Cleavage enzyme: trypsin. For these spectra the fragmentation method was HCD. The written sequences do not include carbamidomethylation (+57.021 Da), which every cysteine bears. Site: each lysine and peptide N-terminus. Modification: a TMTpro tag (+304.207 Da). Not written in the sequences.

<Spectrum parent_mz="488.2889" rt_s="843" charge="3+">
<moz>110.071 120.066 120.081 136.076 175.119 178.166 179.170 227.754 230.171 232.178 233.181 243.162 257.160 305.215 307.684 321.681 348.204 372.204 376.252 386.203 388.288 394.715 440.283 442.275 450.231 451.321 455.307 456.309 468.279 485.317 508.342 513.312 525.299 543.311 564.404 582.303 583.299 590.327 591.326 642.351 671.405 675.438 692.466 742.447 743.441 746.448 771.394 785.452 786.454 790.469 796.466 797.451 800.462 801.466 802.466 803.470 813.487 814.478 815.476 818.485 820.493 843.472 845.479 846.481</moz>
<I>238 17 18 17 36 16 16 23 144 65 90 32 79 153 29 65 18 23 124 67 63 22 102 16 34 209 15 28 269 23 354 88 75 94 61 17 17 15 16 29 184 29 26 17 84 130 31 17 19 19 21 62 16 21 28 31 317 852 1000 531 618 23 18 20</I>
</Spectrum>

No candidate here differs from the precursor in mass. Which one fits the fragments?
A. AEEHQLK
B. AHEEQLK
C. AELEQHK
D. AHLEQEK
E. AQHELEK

B - AHEEQLK.

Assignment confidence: 99%
Ion assignments: 110.071 = Imm-H | 257.160 = b2++ | 305.215 = whole tag | 321.681 = b3++ | 376.252 = b1 | 386.203 = b4++ | 450.231 = b5++ | 451.321 = y1 | 485.317 = a2 | 513.312 = b2 | 564.404 = y2 | 642.351 = b3 | 675.438 = y3-NH3 | 692.466 = y3 | 771.394 = b4